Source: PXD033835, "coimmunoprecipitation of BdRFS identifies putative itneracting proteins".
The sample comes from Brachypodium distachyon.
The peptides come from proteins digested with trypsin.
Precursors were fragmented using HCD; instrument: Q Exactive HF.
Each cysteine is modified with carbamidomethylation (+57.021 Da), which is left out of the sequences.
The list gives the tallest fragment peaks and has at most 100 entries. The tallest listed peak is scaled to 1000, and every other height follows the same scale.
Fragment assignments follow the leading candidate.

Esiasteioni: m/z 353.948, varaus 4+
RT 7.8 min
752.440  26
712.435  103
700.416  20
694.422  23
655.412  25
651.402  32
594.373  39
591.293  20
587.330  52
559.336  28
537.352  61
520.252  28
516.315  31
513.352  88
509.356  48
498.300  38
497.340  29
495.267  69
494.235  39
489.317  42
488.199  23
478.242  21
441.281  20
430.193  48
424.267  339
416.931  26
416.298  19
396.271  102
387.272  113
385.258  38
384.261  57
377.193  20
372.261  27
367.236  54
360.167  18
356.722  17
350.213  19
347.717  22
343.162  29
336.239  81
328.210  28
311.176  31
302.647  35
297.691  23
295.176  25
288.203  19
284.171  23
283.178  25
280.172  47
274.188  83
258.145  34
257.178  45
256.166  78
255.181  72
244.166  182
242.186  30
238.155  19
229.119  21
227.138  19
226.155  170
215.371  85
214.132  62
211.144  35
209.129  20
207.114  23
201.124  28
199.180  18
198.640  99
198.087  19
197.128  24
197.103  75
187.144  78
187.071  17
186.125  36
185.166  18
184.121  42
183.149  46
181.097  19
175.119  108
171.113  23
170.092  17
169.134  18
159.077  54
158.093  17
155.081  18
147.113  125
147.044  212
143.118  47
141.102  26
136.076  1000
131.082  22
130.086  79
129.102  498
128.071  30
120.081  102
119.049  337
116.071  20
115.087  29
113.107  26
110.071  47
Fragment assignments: 147.113: y1 +K, 416.298: y3 +LR, 513.352: y4 +P, 257.178: y4 2+, 350.213: y6 2+ +DA, 242.186: b2 +IK, 129.102: y1-H2O, 130.086: y1-NH3
Top candidate: IKEDDIDAPLRK (0.90)
Bonds covered: 5 of 11
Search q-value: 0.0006
Protein match: Prolyl endopeptidase (LOC100840983, A0A0Q3KZN1)
Protein's organism: Brachypodium distachyon
Residues whose order the peaks leave open: I1-K2, E3-I6, D7-A8, L10-R11